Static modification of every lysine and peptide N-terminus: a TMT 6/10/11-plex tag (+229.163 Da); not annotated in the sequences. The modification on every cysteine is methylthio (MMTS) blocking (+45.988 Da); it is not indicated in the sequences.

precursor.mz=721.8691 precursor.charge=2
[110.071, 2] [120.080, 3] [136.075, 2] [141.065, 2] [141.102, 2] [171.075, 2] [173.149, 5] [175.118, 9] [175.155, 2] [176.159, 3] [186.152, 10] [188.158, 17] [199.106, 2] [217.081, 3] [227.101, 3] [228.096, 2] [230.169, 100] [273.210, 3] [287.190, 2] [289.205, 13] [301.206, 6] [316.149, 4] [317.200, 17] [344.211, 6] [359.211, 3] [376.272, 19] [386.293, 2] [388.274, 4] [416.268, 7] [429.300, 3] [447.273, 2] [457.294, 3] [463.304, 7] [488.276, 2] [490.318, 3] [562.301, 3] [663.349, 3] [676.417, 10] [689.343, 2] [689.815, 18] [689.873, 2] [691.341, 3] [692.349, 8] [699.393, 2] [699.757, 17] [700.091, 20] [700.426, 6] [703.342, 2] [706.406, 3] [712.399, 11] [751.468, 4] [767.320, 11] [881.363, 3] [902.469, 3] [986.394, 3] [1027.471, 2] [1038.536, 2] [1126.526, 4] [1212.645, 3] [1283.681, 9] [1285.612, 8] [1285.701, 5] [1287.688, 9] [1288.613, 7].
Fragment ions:
376.272	y1 +K
463.304	y2 +S
676.417	y4 +NV
1027.471	y7 +SCD
1126.526	y8 +V
317.200	b1 +S
416.268	b2 +V
767.320	b5 +SCD
881.363	b6 +N
289.205	a1
388.274	a2
230.169	whole tag
Likeliest peptide: SVSCDNVSK
Match confidence: 99%
Theoretical neutral mass: 1441.7311 Da
Error: -5.1 ppm
Explained intensity: 43%
Bonds covered: 6 of 8
Residues whose order the peaks leave open: S3-D5

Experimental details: The study's record names Mus musculus and Rattus norvegicus. Cleavage enzyme: trypsin. The mass spectrometer used for acquisition was Q Exactive HF.